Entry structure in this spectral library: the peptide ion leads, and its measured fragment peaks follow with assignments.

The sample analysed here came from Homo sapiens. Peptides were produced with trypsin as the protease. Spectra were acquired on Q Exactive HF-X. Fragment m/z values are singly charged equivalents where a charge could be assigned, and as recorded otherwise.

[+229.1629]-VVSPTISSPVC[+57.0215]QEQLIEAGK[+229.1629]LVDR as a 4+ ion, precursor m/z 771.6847
110.072 160
120.081 183
133.043 137 (Imm-C(cam))
136.076 118
169.134 457 (internal PV-CO)
175.119 572 (y1)
178.065 124
185.093 94 (internal SP)
195.113 138 (y3^2)
197.129 197 (internal PV)
230.171 728 (whole tag)
248.181 167
289.097 197 (internal C[+57.0215]Q)
301.245 105 (a1)
329.240 321 (b1)
343.255 145
357.160 128 (internal PVC[+57.0215])
376.277 124
418.141 119 (internal C[+57.0215]QE)
428.308 405 (b2)
497.330 165 (b3-H2O)
515.341 781 (b3)
669.416 94
695.431 629 (b5-H2O)
713.442 999 (b5)
780.520 147
826.527 159 (b6)
877.537 165
895.547 189 (b7-H2O)
913.557 155 (b7)
916.580 126 (y6)
982.581 122 (b8-H2O)
987.618 269 (y7)
999.647 197
1000.590 109 (b8)
1025.664 131
1110.718 117
1116.660 323 (y8)
1136.733 287
1162.749 91
1229.745 353 (y9)
1247.802 258
1273.818 256
1342.829 243 (y10)
1358.872 195
1384.888 280
1410.908 196
1453.863 133 (y11-NH3)
1470.889 262 (y11)
1495.956 178
1521.972 188
1543.005 100
1599.930 323 (y12)
1633.039 130
1710.969 140 (y13-NH3)
1727.990 202 (y13)
1871.000 114 (y14-NH3)
1888.021 566 (y14)
1987.091 163 (y15)
1989.111 139
2084.144 575 (y16)
2210.411 114
2250.398 112
2295.464 154
Match confidence: 99%

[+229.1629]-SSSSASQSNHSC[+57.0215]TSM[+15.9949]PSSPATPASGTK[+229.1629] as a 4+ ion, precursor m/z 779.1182
110.071 54 (Imm-H)
141.103 170 (internal PA-CO)
157.098 45 (internal PS-CO)
167.082 45 (internal PS-H2O)
169.098 289 (internal PA)
173.093 31 (internal AT)
185.092 51 (internal PS)
215.840 48
226.119 43
230.171 117 (whole tag)
236.104 36
242.151 36
252.135 66 (internal PAT-H2O)
254.114 89
256.130 85 (internal SPA)
270.146 183 (internal PAT)
376.277 131 (y1)
477.325 95 (y2)
534.346 238 (y3)
578.300 35 (b4)
603.367 38 (y4-H2O)
621.379 400 (y4)
649.336 89 (b5)
692.416 212 (y5)
730.336 35
736.370 44 (b6)
771.459 135 (y6-H2O)
789.469 999 (y6)
864.429 50 (b7)
872.505 61 (y7-H2O)
890.517 109 (y7)
1040.594 43 (y9-H2O)
1058.607 113 (y9)
1065.504 117 (b9)
1174.565 62 (a10)
1202.562 209 (b10)
1261.598 38 (a11)
1271.577 42 (b11-H2O)
1289.596 184 (b11)
1332.636 64
1421.632 69 (a12)
1431.615 78 (b12-H2O)
1449.627 164 (b12)
1522.675 38 (a13)
1532.664 122 (b13-H2O)
1550.675 140 (b13)
1575.673 42
1593.693 37
1601.683 243
1619.696 401 (b14-H2O)
1637.708 179 (b14)
1684.715 57
1702.734 186
1720.747 135 (b15-CH4SO)
1749.714 35
1766.731 269 (b15-H2O)
1784.742 278 (b15)
1886.815 45
1950.811 53 (b17-H2O)
1956.838 51
1963.869 33
1973.853 45
2019.838 44
2037.846 56 (b18-H2O)
Match confidence: 99%

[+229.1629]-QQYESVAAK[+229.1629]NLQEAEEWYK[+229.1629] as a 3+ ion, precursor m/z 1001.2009
110.071 48
136.076 51 (Imm-Y)
155.126 51
156.123 44
159.092 55 (Imm-W)
173.150 123
175.119 114
176.160 46
186.153 73
188.160 51
230.171 999 (whole tag)
288.204 643
330.235 162 (a1)
358.230 347 (b1)
376.277 339 (y1)
445.262 49
458.294 37 (a2)
486.288 181 (b2)
539.340 207 (y2)
558.346 52
621.358 39 (a3)
649.353 80 (b3)
725.420 163 (y3)
778.396 124 (b4)
854.461 85 (y4)
865.427 108 (b5)
901.486 98
936.504 38 (a6)
964.497 99 (b6)
983.506 52 (y5)
992.581 37
1035.533 104 (b7)
1054.543 108 (y6)
1101.686 132
1106.571 65 (b8)
1183.585 71 (y7)
1311.645 52 (y8)
1435.834 42 (a9)
1463.830 117 (b9)
1538.770 44 (y10)
1549.878 45 (a10)
1577.873 213 (b10)
1662.963 69 (a11)
1690.959 97 (b11)
1714.967 190
1819.017 112 (b12)
1844.033 51
1846.042 102
1942.131 59
1948.060 122 (b13)
1985.141 95
2002.162 875
2019.098 68 (b14)
2038.111 57 (y13)
2148.142 83 (b15)
2224.211 53 (y15)
2277.183 119 (b16)
2463.260 42 (b17)
2516.312 41 (y17)
2626.337 60 (b18)
2644.366 48 (y18)
2829.449 118
2846.472 438
2984.575 204
Match confidence: 99%

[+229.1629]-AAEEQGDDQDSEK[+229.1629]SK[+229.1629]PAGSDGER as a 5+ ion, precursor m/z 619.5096
101.071 309 (Imm-Q)
102.055 285 (Imm-E)
110.072 96
141.103 149
158.093 66 (y1-NH3)
169.098 116
175.119 355 (y1)
186.124 64
230.171 469 (whole tag)
240.099 116
301.208 141 (b1)
344.250 75 (a2)
361.184 340 (y3)
372.246 447 (b2)
376.277 85
473.294 108 (a3)
489.279 82
501.288 689 (b3)
598.329 66
630.331 346 (b4)
659.358 69
705.354 64
762.375 285
788.356 263 (y8)
858.454 566
863.424 367
934.462 306
971.539 239
988.565 77
1071.602 92
1099.598 497
1116.626 80
1119.579 84
1174.627 156
1200.667 78
1210.646 114
1227.656 366
1232.647 62 (y10)
1244.684 128
1356.719 175
1372.742 75
1433.762 86
1450.790 185
1467.816 266
1589.907 104 (y11)
1595.847 96
1601.847 163
1648.862 66
1687.884 86
1699.926 167
1805.983 545 (y13)
1857.049 999
1921.007 326 (y14)
2032.049 271 (y15-NH3)
2049.065 230 (y15)
2164.096 230 (y16)
2180.021 126
2210.065 59
2279.124 123 (y17)
2307.128 75
2318.134 86 (y18-H2O)
2336.143 490 (y18)
2447.188 81 (y19-NH3)
2475.299 213
Match confidence: 99%

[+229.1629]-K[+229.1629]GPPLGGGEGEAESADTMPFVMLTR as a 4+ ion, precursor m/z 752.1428
102.055 57 (Imm-E)
104.053 17 (Imm-M)
110.072 32
120.081 44 (Imm-F)
136.076 29
158.093 17 (y1-NH3)
159.077 23 (internal SA)
159.092 21
175.120 146 (y1)
187.072 27 (internal GE)
199.072 22 (internal ES-H2O)
201.088 23 (internal EA)
217.083 19 (internal ES)
217.134 28 (internal PF-CO)
230.171 191 (whole tag)
245.129 42 (internal PF)
248.182 21
270.110 28
276.168 14 (y2)
315.260 49
343.255 58
344.198 39 (internal PFV)
376.277 21
400.277 16
417.247 110
471.314 25
520.292 26 (y4)
558.347 14
587.430 17 (b1)
619.362 29 (y5)
644.452 22 (b2)
659.395 26
766.430 23 (y6)
772.480 44
863.483 236 (y7)
885.565 29
923.648 20 (a5)
951.643 44 (b5)
994.524 27 (y8)
1008.665 28 (b6)
1033.558 16
1065.686 32 (b7)
1087.624 74
1095.570 23 (y9)
1122.707 53 (b8)
1161.615 72
1210.599 23 (y10)
1223.757 28 (a9)
1251.750 126 (b9)
1274.701 22
1308.772 130 (b10)
1329.747 21
1346.741 173
1409.821 81 (a11)
1437.815 348 (b11)
1480.858 17 (a12)
1485.852 37
1503.865 999
1508.853 145 (b12)
1609.908 16 (a13)
1637.896 83 (b13)
1706.917 49 (b14-H2O)
1910.990 27 (b16)
1994.033 14 (b17-H2O)
Match confidence: 99%

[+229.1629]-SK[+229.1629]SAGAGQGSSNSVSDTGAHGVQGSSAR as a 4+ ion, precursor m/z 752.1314
110.072 564 (Imm-H)
175.120 161 (y1)
195.088 73 (internal HG)
202.083 73 (internal SN)
215.411 144
230.171 110 (whole tag)
235.083 84
252.110 233
381.153 109
477.243 180 (y5)
510.195 78
588.274 49 (y6-NH3)
605.301 270 (y6)
622.211 82
636.362 78 (b10-H2O^2)
639.238 223
704.370 196 (y7)
731.905 49
761.392 999 (y8)
804.534 54 (a4)
832.531 128 (b4)
889.553 153 (b5)
898.451 926 (y9)
932.594 138 (a6)
960.591 248 (b6)
969.486 140 (y10)
1017.612 314 (b7)
1026.511 228 (y11)
1034.638 100
1117.674 160 (a8)
1127.558 521 (y12)
1145.670 475 (b8)
1202.693 483 (b9)
1242.581 96 (y13)
1261.729 125 (a10)
1272.707 57 (b10-NH3)
1289.724 464 (b10)
1311.604 53 (y14-H2O)
1329.616 421 (y14)
1348.761 68 (a11)
1358.747 169 (b11-H2O)
1376.755 316 (b11)
1472.779 65 (b12-H2O)
1475.723 121
1490.800 533 (b12)
1515.717 73 (y16)
1549.837 128 (a13)
1559.821 663 (b13-H2O)
1577.833 682 (b13)
1631.885 56
1648.903 60 (a14)
1658.887 121 (b14-H2O)
1676.901 188 (b14)
1763.928 96 (b15)
1860.948 87 (b16-H2O)
1878.960 274 (b16)
2019.013 62 (b18-H2O)
2037.030 160 (b18)
2108.068 153 (b19)
2244.122 59
2302.146 135 (b21)
2969.490 57
2987.499 203
3005.508 532 (prec)
Match confidence: 99%